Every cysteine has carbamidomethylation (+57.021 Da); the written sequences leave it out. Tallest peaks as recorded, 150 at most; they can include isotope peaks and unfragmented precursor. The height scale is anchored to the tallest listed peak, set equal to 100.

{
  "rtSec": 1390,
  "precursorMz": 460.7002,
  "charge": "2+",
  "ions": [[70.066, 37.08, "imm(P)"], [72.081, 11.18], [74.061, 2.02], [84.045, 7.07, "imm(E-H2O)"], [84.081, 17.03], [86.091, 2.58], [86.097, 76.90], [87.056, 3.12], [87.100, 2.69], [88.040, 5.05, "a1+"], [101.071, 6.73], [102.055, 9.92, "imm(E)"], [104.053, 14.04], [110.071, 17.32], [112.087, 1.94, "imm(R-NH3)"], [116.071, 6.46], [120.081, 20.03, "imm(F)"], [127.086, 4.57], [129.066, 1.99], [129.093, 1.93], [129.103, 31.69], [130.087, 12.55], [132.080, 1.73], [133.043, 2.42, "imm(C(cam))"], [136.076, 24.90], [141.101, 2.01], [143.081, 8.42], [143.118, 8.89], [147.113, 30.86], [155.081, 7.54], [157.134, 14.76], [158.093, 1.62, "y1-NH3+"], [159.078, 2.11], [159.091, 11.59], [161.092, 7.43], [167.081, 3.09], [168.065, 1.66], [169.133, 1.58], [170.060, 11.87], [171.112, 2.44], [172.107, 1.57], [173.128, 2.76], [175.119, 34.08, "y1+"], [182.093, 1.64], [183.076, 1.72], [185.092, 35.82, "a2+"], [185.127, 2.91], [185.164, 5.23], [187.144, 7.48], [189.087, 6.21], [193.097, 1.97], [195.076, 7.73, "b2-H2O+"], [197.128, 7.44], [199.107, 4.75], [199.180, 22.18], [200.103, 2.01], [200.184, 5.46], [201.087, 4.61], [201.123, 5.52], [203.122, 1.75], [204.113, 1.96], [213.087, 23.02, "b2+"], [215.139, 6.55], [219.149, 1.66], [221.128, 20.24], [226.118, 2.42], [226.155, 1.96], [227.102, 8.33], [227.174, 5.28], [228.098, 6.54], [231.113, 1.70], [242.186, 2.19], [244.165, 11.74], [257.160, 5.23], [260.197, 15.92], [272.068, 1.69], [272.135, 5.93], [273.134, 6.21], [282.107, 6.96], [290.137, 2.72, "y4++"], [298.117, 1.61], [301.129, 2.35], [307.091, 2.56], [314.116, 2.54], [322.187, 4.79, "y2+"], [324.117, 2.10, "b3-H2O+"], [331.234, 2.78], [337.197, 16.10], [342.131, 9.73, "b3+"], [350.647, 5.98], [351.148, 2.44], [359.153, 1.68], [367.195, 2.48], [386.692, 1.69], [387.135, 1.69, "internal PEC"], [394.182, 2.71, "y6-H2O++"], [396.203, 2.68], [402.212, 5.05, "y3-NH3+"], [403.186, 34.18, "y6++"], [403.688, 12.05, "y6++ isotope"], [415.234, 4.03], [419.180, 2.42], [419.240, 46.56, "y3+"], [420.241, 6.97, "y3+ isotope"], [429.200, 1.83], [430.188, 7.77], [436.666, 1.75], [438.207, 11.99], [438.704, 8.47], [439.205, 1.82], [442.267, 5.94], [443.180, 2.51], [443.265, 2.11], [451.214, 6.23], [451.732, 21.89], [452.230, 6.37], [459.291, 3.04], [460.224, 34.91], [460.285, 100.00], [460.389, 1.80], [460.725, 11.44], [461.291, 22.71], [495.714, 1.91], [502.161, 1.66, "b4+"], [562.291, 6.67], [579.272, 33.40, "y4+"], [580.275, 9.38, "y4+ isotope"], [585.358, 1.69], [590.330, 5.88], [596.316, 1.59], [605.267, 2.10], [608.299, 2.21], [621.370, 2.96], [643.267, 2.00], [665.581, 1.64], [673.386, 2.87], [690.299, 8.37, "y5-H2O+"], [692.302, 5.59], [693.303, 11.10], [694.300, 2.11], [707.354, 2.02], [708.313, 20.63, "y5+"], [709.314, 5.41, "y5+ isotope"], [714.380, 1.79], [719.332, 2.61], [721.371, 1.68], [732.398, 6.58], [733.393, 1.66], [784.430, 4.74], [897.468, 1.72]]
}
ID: DPECPFR
Estimated confidence: 99%
Alternatives: none close
Formula: C39H57N11O13S; Calculated monoisotopic mass: 919.3858 Da; Error: +0.0 ppm; Neutral mass: 919.386 Da; Order taken from the database: none

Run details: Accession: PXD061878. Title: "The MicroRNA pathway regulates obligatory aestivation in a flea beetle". The biological source of the sample is Psylliodes chrysocephalus. Experimental condition: material: whole body, adult females (pool of 4). Digestion protease: trypsin. Instrument and fragmentation method: Q Exactive, HCD.